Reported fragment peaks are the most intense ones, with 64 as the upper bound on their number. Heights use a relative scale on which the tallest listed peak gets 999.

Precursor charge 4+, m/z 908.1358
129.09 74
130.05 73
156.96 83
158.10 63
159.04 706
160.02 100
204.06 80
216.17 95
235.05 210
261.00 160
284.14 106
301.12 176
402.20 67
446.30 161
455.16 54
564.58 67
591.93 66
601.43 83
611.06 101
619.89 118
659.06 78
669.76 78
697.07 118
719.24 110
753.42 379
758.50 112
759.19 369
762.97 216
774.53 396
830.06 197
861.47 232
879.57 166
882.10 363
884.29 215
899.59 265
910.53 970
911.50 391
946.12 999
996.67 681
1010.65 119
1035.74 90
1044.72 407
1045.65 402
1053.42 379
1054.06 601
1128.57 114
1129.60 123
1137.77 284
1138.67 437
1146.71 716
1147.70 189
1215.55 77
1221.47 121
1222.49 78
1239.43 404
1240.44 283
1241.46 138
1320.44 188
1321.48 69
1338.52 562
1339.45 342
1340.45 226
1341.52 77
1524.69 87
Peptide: HPSWEEEDDGGVWNTAGSQGSTSSHNSASWGQGGK
Confidence in the match: 99%
Mods: none; Monoisotopic mass: 3628.5112 Da; Share of listed intensity explained: 56%; Backbone bonds with an ion: 16 of 34; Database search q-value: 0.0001; Protein match: Trinucleotide repeat-containing gene 6B protein (Tnrc6b, Q8BKI2); Residues: 1043-1077; Taxon: Mus musculus
Fragment annotation: y1-H2O 129.09, W immonium 159.04, y2 204.06, b2 235.05, y3 261.00, y5 446.30, y11^2 564.58, b10^2 591.93, b12^2 669.76, y7 719.24, b13^2 762.97, y16^2 774.53, y18^2 882.10, y19^2 910.53, y20^2 946.12, y21^2 996.67, y22^2 1053.42, y11 1128.57, y23^2 1146.71, y12 1215.55, b11-H2O 1221.47, b11-H2O iso1 1222.49, b11 1239.43, b11 iso1 1240.44, b12-H2O or b25^2 1320.44, b12 1338.52, b12 iso1 1339.45, b13 1524.69

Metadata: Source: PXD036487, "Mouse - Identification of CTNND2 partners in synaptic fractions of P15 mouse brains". Species sampled: Mus musculus. Experimental condition: strain: Swiss; material: brain synaptic membrane fraction; time: postnatal day 15. Proteolysis: trypsin. The mass spectrometer used was Orbitrap Fusion, with HCD as the fragmentation method. Fragment m/z values are accurate only to about 0.5.